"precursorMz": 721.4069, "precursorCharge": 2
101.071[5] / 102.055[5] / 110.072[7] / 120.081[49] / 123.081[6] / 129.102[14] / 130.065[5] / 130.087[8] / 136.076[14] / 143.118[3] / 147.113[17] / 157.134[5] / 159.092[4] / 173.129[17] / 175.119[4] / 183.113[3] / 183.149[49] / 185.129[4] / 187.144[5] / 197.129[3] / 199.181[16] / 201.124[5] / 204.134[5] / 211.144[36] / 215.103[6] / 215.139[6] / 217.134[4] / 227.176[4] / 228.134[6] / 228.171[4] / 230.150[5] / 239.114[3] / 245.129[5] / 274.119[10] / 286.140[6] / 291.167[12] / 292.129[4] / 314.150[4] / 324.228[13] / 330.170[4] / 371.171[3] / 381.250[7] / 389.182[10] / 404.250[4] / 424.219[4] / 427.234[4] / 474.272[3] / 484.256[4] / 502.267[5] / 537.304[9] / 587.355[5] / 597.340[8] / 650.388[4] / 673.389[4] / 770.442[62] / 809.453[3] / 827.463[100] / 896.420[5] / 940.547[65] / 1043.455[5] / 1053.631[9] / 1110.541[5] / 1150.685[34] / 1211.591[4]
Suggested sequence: GSFPLLGPPTAISGK
Confidence: confident, 99%
Lower-ranked matches: none close
Mods: none
Elemental formula: C67H108N16O19
Monoisotopic mass: 1440.7977 Da
Share of listed intensity explained: 80%
Bond coverage: 10 of 14
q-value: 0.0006
Residues the ladder does not order: G1-F3, P9-A11
Marked peaks: 120.081 = imm(F) | 129.102 = y1-H2O+ | 130.087 = y1-NH3+ | 147.113 = y1+ | 157.134 = int AI-CO | 173.129 = int IS-CO | 183.113 = int IS-H2O | 183.149 = int PL-CO | 185.129 = int AI | 199.181 = int LL-CO | 201.124 = int IS | 204.134 = y2+ | 211.144 = int PL | 217.134 = int FP-CO | 227.176 = int LL | 245.129 = int FP | 274.119 = b3-H2O+ | 291.167 = y3+ | 292.129 = b3+ | 324.228 = int PLL | 371.171 = b4-H2O+ | 381.250 = int PLLG | 389.182 = b4+ | 404.250 = y4+ | 474.272 = a5+ | 484.256 = b5-H2O+ | 502.267 = b5+ | 597.340 = b6-H2O+ | 673.389 = y7+ | 770.442 = y8+ | 809.453 = y9-H2O+ | 827.463 = y9+ | 940.547 = y10+ | 1053.631 = y11+ | 1150.685 = y12+

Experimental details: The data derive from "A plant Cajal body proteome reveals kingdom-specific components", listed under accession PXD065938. Sample species: Nicotiana benthamiana. Peptides were generated by digestion with trypsin. Note that fragments of known charge are reported as if singly charged.